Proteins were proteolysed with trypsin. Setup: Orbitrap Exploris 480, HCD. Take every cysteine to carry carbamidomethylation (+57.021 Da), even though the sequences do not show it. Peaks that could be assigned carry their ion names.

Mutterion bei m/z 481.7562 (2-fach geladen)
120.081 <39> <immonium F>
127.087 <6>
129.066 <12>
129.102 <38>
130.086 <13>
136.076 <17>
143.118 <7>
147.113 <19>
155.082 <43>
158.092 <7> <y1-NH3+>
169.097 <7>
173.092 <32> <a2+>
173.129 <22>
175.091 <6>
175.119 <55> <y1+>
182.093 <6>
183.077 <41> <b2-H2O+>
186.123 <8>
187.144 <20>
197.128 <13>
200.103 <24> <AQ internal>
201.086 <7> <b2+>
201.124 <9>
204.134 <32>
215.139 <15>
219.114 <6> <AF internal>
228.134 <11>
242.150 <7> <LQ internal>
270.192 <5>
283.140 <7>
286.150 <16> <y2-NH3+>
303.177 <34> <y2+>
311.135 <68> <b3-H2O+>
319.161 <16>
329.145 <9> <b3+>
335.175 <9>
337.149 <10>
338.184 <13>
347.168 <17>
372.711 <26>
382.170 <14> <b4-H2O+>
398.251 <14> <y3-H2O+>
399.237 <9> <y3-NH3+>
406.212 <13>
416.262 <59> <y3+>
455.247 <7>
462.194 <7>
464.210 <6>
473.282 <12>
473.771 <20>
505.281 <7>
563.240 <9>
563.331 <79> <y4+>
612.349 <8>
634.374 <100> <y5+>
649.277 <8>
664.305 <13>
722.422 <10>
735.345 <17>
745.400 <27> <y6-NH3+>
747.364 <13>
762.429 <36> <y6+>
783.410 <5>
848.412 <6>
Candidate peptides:
1. EAQAFLQR 99%
Mods: none | Theoretical neutral mass: 961.4981 Da | Mass error: -0.3 ppm | Explained intensity: 55% | Cleavages seen: 6 of 7 | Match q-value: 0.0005 | Measured neutral mass: 961.498 Da